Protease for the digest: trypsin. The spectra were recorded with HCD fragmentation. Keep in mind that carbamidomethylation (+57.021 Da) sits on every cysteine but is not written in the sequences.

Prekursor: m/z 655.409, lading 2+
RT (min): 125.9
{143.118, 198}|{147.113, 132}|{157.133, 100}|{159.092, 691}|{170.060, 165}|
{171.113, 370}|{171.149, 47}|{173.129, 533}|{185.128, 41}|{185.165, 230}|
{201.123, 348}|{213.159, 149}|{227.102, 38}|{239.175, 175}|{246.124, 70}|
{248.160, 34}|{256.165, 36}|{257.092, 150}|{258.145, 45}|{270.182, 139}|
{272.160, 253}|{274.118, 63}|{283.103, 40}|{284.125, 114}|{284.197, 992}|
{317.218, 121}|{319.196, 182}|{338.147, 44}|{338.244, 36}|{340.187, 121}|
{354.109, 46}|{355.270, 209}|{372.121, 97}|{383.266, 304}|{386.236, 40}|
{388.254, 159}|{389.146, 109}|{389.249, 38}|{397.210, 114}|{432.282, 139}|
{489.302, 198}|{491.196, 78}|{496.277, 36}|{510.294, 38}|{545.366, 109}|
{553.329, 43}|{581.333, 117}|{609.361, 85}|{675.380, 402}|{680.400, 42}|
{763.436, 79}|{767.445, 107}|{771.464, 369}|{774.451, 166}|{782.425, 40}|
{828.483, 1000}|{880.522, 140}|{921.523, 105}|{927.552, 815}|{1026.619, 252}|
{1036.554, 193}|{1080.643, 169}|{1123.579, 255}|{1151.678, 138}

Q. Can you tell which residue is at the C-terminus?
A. It is lysine (K).

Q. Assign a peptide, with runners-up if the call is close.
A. GLLVVGPELLATK
Conf.: confident, 99%

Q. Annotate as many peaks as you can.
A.
147.113	y1
248.160	y2
319.196	y3
432.282	y4
545.366	y5
771.464	y7
386.236	y7²⁺
828.483	y8
927.552	y9
1026.619	y10
171.113	b2
284.197	b3
383.266	b4
143.118	a2
355.270	a4
157.133	int LA-CO
185.128	int LA
185.165	int LV-CO
213.159	int LV
227.102	int PE
256.165	int VVG
284.125	int GPE
340.187	int PEL
397.210	int GPEL
Probably mixed in: SIALQGNMATVIHQLIEK, 3+, precursor 656.03. Ions: b2 201.123, b3 272.160, y6 767.445, y7 880.522, y9 1080.643, y10 1151.678